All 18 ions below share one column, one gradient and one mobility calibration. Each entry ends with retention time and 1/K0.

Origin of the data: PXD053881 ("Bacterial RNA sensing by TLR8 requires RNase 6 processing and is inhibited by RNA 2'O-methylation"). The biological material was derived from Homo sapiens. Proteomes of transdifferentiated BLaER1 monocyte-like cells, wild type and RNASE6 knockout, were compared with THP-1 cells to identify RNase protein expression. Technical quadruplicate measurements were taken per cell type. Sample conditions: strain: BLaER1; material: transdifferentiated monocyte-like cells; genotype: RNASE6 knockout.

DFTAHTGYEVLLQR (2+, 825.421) RT 63.7 min; 1/K0 = 1.081
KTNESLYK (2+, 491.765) RT 3.3 min; 1/K0 = 0.817
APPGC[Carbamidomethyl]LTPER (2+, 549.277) RT 17.2 min; 1/K0 = 0.875
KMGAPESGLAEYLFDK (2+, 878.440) RT 70.8 min; 1/K0 = 1.090
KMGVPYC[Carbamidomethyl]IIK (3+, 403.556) RT 43.0 min; 1/K0 = 0.735
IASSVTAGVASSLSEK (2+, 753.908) RT 45.5 min; 1/K0 = 1.036
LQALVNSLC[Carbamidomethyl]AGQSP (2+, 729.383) RT 65.6 min; 1/K0 = 1.012
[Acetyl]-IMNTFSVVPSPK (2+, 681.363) RT 80.4 min; 1/K0 = 0.976
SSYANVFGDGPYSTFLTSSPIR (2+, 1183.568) RT 86.5 min; 1/K0 = 1.253
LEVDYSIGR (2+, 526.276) RT 44.2 min; 1/K0 = 0.844
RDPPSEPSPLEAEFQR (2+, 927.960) RT 45.4 min; 1/K0 = 1.140
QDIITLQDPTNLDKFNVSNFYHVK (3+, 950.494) RT 81.5 min; 1/K0 = 1.150
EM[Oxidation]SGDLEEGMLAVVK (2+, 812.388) RT 70.8 min; 1/K0 = 1.041
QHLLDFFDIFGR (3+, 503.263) RT 90.9 min; 1/K0 = 0.812
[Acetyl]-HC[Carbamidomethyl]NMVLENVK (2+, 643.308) RT 35.0 min; 1/K0 = 0.938
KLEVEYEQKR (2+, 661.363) RT 9.5 min; 1/K0 = 0.982
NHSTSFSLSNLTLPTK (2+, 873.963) RT 65.6 min; 1/K0 = 1.093
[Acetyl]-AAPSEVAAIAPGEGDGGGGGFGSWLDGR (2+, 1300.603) RT 88.4 min; 1/K0 = 1.324